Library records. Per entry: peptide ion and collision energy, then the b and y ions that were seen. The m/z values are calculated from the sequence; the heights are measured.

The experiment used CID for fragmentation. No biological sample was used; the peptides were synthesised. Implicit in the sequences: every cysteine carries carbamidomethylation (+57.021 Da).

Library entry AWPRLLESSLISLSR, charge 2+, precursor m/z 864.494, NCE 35
<pre>
258.124(3) b2
262.151(1) y2
375.235(4) y3
388.237(1) y7++
462.267(11) y4
477.264(1) b8++
496.275(1) y9++
511.278(12) b4
575.351(8) y5
577.322(1) b10++
609.359(4) y11++
624.362(8) b5
633.864(1) b11++
677.380(3) b12++
687.409(8) y12++
688.435(11) y6
733.922(5) b13++
735.936(100) y13++
737.446(26) b6
775.467(15) y7
777.438(4) b14++
828.975(9) y14++
866.488(3) b7
953.520(7) b8
991.542(24) y9
1040.552(8) b9
1104.626(26) y10
1153.636(15) b10
1217.710(41) y11
1266.720(22) b11
1353.753(7) b12
1466.837(5) b13
1470.864(7) y13
1553.869(24) b14
</pre>

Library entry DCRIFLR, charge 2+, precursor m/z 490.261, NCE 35
<pre>
175.119(1) y1
432.747(100) y6++
435.271(1) y3
548.355(1) y4
805.403(2) b6
</pre>

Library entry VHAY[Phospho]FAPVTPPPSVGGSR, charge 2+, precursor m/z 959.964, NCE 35
<pre>
308.172(2) b3
376.194(3) y4
551.201(5) b4
659.347(2) y7
698.270(10) b5
756.400(9) y8
769.307(50) b6
841.901(2) y16++
853.453(100) y9
866.360(4) b7
910.430(20) y17++
954.500(4) y10
965.428(3) b8
1053.569(2) y11
1066.476(22) b9
1150.621(63) y12
1221.659(10) y13
1260.581(1) b11
1368.727(7) y14
1543.734(2) b14
1611.757(3) y15
1682.794(6) y16
</pre>

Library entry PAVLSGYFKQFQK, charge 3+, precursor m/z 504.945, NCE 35
<pre>
147.113(4) y1
169.097(15) b2
268.166(10) b3
275.171(2) y2
339.700(4) y5++
381.250(8) b4
413.235(14) y6++
422.240(9) y3
468.282(45) b5
482.269(5) b9++
494.766(13) y7++
523.277(11) y8++
525.303(5) b6
546.298(5) b10++
550.298(12) y4
566.793(24) y9++
619.832(4) b11++
623.335(66) y10++
672.869(100) y11++
678.393(8) y5
683.861(21) b12++
688.366(10) b7
708.388(87) y12++
825.462(4) y6
835.435(2) b8
963.530(1) b9
1045.547(2) y8
1132.579(2) y9
</pre>

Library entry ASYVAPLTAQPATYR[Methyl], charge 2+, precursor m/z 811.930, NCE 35
<pre>
322.140(1) b3
421.208(5) b4
492.245(21) b5
566.311(18) y10++
601.830(12) y11++
621.336(25) y5
651.364(3) y12++
702.382(4) b7
732.896(4) y13++
749.394(18) y6
803.430(10) b8
820.431(12) y7
874.467(8) b9
921.479(11) y8
1002.525(16) b10
1034.563(2) y9
1131.616(100) y10
1202.653(16) y11
1271.663(1) b13
1301.721(1) y12
</pre>

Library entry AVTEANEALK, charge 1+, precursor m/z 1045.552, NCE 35
<pre>
331.234(11) y3
401.203(11) b4
460.277(36) y4
472.240(16) b5
574.320(53) y5
586.283(14) b6
645.357(100) y6
715.326(76) b7
774.399(43) y7
786.363(90) b8
875.447(76) y8
899.447(76) b9
974.515(6) y9
</pre>

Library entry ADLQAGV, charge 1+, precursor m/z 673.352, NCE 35
<pre>
246.145(2) y3
300.155(9) b3
374.203(7) y4
428.214(43) b4
487.287(9) y5
499.251(100) b5
556.273(66) b6
</pre>

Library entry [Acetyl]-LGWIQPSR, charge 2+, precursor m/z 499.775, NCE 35
<pre>
175.119(12) y1
213.123(9) b2
244.135(11) y4++
262.151(2) y2
300.677(4) y5++
359.204(62) y3
393.716(10) y6++
399.203(76) b3
422.227(25) y7++
487.262(66) y4
512.287(54) b4
600.346(100) y5
640.345(18) b5
737.398(2) b6
786.426(1) y6
824.430(6) b7
843.447(7) y7
</pre>

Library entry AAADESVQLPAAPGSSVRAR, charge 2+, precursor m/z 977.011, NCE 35
<pre>
329.146(1) b4
458.188(1) b5
534.799(6) y11++
545.220(1) b6
588.358(1) y5
591.341(3) y12++
644.289(2) b7
655.370(3) y13++
675.390(1) y6
704.905(4) y14++
748.421(39) y15++
772.347(3) b8
812.942(100) y16++
829.464(13) y8
870.455(10) y17++
885.431(7) b9
889.955(1) b19++
900.501(3) y9
905.974(2) y18++
941.492(4) y19++
1053.521(1) b11
1068.591(24) y11
1124.558(2) b12
1181.675(4) y12
1309.734(3) y13
1707.866(1) b18
1778.903(4) b19
</pre>